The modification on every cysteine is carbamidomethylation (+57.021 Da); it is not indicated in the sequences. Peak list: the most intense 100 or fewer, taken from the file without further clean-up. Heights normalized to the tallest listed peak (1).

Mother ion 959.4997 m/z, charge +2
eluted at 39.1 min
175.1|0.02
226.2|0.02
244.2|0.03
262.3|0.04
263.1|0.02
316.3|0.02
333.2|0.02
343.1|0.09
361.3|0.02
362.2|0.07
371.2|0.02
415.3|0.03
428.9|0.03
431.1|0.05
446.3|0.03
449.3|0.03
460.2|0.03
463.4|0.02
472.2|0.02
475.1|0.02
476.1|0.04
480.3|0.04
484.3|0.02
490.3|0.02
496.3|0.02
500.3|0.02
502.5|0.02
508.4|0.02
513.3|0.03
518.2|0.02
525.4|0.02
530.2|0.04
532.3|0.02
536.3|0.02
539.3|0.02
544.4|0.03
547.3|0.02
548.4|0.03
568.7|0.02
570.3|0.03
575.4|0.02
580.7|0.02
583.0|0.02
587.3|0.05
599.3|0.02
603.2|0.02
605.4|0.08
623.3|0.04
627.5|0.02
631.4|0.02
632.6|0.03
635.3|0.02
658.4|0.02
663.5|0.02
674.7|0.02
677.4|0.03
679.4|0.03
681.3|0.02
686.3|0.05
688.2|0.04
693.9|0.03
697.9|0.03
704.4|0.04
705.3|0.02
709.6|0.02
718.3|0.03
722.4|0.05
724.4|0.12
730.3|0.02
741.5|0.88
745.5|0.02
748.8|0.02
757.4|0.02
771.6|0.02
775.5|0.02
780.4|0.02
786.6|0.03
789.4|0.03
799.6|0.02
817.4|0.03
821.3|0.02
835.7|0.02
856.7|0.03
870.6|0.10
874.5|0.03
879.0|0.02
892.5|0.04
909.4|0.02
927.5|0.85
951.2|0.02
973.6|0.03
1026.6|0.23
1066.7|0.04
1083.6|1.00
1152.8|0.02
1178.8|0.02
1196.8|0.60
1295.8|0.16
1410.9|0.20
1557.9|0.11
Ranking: {"SSSVFDVLGVGEPPTAISR": "high"}
Mods: none
Molecular formula: C84H136N22O29
Calculated mass: 1916.9844 Da
Share of listed intensity explained: 72%
Bond coverage: 10 of 18
Order not shown by the fragments: S1-V4, P13-T15, A16-R19
Fragment matches: 343.1 (b(4)-H2O), 361.3 (b(4)), 446.3 (y(4)), 480.3 (a(5)), 490.3 (b(5)-H2O), 605.4 (b(6)-H2O), 623.3 (b(6)), 704.4 (b(7)-H2O), 705.3 (b(7)-H2O 13C), 722.4 (b(7)), 724.4 (y(7)-NH3), 741.5 (y(7)), 817.4 (b(8)-H2O), 870.6 (y(8)), 874.5 (b(9)-H2O), 892.5 (b(9)), 927.5 (y(9)), 973.6 (b(10)-H2O), 1026.6 (y(10)), 1083.6 (y(11)), 1178.8 (y(12)-H2O), 1196.8 (y(12)), 1295.8 (y(13)), 1410.9 (y(14)), 1557.9 (y(15))

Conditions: Proteins were subjected to digestion with trypsin. Tandem mass spectra were obtained on Orbitrap Fusion Lumos. Fragments were measured at unit resolution, so match them within 0.5 m/z.